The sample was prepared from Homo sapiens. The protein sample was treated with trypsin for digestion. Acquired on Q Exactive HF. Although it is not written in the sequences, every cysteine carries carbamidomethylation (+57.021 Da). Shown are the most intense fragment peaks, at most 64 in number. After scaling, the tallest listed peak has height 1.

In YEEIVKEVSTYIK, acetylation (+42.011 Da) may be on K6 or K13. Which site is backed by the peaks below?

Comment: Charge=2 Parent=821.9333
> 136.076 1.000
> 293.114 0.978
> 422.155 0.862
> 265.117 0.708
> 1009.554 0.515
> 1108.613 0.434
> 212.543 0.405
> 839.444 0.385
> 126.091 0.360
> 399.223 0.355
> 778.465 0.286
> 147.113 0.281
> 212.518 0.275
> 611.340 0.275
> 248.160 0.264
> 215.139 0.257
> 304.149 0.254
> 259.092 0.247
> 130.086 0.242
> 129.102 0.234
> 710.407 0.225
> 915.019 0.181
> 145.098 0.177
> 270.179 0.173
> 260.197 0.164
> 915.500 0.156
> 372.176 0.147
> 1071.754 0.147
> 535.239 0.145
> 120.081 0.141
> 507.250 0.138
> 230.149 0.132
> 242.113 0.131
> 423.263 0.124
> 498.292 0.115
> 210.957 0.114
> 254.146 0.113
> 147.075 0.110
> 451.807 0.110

The site is K6: YEEIVK(ac)EVSTYIK. The evidence from y1 at 147.113, y5 at 611.340 and y7 at 839.444 fits K6 and not K13.

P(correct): 99%
Assigned peaks: 147.113 (y1) | 260.197 (y2) | 423.263 (y3) | 611.340 (y5) | 710.407 (y6) | 839.444 (y7) | 1009.554 (y8) | 1108.613 (y9) | 293.114 (b2) | 422.155 (b3) | 535.239 (b4) | 129.102 (y1-H2O) | 130.086 (y1-NH3) | 265.117 (a2) | 259.092 (internal-EE) | 270.179 (internal-VK(ac)) | 372.176 (internal-EEI) | 399.223 (internal-VK(ac)E) | 498.292 (internal-VK(ac)EV) | 126.091 (imm. K(ac)-NH3) | 136.076 (imm. Y)